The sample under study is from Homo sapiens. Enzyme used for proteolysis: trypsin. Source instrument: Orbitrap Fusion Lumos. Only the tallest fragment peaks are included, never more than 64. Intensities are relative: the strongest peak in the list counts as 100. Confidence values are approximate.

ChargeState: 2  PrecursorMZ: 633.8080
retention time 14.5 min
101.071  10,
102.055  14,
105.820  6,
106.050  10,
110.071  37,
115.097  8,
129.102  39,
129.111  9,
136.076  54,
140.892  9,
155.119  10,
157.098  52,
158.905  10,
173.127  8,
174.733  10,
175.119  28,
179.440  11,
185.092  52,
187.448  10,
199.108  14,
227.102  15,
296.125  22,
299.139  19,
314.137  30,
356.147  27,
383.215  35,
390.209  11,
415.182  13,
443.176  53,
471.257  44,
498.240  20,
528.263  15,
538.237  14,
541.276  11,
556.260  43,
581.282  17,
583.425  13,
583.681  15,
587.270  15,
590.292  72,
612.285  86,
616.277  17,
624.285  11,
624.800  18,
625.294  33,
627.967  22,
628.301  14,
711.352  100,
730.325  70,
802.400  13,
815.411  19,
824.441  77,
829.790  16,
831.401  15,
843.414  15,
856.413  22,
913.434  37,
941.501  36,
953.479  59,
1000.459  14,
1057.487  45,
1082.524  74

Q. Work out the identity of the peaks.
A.
175.119,y1
383.215,y3
498.240,y4
612.285,y5
711.352,y6
824.441,y7
953.479,y8
1082.524,y9
590.292,y10^2
185.092,b2
314.137,b3
443.176,b4
556.260,b5
581.282,y10-18^2
296.125,b3-18
538.237,b10-17^2
157.098,a2
415.182,a4
528.263,a5
624.800,precursor-18^2
625.294,precursor-17^2
199.108,int. PE-28
227.102,int. PE
356.147,int. PEE
102.055,imm(E)
110.071,imm(H)

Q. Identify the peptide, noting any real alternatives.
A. SPEELVNDHAR [99%]

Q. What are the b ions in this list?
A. b2, b3, b4 and b5.

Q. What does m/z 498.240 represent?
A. m/z 498.240 is assigned as y4, that is, the last 4 residues (DHAR), charge 1+.

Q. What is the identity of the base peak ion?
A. At m/z 711.352: y6, corresponding to the last 6 residues (VNDHAR), charge 1+.